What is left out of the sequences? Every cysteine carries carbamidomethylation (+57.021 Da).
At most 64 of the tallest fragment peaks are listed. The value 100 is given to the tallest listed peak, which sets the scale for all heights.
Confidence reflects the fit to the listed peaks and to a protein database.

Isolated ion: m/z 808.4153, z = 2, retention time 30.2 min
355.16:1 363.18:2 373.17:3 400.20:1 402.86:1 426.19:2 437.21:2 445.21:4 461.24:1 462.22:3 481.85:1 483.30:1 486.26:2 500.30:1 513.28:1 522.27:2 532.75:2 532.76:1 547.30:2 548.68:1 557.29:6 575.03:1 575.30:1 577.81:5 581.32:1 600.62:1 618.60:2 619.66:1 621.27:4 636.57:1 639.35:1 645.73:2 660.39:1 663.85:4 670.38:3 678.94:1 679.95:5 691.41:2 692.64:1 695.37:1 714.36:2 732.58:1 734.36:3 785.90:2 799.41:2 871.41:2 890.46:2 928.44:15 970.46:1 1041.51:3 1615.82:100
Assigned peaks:
461.24  y5
621.27  y6
734.36  y7
871.41  y8
928.44  y9
1041.51  y10
577.81  y11++
663.85  y13++
714.36  y14++
462.22  b5
575.30  b6
373.17  b4-H2O
557.29  b6-H2O
670.38  b7-H2O
547.30  a6
799.41  precursor-H2O++
1615.82  precursor
First choice: STTTALIGHLCASAGR (confidence 99%)
Precursor mass error: +0.8 ppm; Explained intensity: 74%; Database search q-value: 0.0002; Precursor neutral mass: 1614.816 Da; Order not shown by the fragments: S1-T2, T4-A5, A12-R16

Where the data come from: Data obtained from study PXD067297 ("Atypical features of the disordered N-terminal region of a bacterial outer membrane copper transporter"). Taxonomy: Caulobacter vibrioides NA1000. Peptides were generated by digestion with trypsin. Measurements were performed with timsTOF Pro as the instrument.